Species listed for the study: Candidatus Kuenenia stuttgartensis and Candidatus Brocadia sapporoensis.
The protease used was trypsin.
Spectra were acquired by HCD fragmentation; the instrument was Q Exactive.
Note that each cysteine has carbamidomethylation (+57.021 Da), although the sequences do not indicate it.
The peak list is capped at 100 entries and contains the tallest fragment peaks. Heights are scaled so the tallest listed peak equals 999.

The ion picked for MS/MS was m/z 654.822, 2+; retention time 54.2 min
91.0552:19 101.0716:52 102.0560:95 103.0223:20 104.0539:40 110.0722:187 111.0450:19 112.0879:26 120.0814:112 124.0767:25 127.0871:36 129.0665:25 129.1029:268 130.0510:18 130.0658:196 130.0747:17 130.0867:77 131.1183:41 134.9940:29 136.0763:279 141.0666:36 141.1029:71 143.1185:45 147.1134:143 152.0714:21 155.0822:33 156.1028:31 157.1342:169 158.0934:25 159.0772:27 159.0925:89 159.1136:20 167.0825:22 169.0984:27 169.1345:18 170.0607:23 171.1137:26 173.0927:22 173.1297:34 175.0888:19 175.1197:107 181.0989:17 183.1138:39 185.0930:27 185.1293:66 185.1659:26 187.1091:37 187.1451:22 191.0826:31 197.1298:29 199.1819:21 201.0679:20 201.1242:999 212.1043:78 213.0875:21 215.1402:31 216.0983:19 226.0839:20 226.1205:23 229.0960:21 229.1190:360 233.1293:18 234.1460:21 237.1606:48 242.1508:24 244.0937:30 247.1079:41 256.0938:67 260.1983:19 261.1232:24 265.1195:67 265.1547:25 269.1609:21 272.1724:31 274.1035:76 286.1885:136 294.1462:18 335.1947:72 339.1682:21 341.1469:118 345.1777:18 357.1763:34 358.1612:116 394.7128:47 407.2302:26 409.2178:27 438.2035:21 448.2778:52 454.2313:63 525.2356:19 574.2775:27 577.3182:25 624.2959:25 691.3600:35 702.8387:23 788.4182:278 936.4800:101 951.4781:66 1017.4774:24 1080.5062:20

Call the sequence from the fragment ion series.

Converting the precursor at m/z 654.822 (2+) to neutral mass gives 1307.629 Da.

Reading from the C-terminal end, the y series starts at water plus a proton (19.018):
y1 147.1134: +128.0956 = K
y3 335.1947: +188.0813 = maybe G + M, or S + T; order not shown
y4 448.2778: +113.0831 = L/I
y5 577.3182: +129.0404 = E
y6 691.3600: +114.0418 = N
y7 788.4182: +97.0582 = P
y8 951.4781: +163.0599 = Y
Intact peptide (MH+) less the final y ion: 357.16 = a gap that this step does not resolve

b ions, from the N-terminus, starting at a proton (1.007):
b2 229.1190: +228.1117 = maybe D + L/I, or E + V, or M + P; order not shown
b3 358.1612: +129.0422 = E

Together the steps give <gap 228.1117>EYPNEL<gap 188.0813>K, with each open stretch written as its mass. Each L may be isoleucine.

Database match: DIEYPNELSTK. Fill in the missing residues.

Gap 228.1117 -> DI (228.111)
Gap 188.0813 -> ST (188.080)
Whole peptide: calculated 1307.625 Da, measured 1307.629.

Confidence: 99%
Peak labels: imm E 102.0560; y1-H2O 129.1029; y1-NH3 130.0867; imm Y 136.0763; y1 147.1134; a2 201.1242; internal PN 212.1043; internal NE-CO 216.0983; internal NE-H2O 226.0839; b2 229.1190; internal YP-CO 233.1293; internal NE 244.0937; internal YP 261.1232; y3 335.1947; internal NEL-H2O 339.1682; internal PNE 341.1469; internal NEL 357.1763; b3 358.1612; y7++ 394.7128; y4 448.2778; internal PNEL 454.2313; y5 577.3182; y6 691.3600; y7 788.4182; y8 951.4781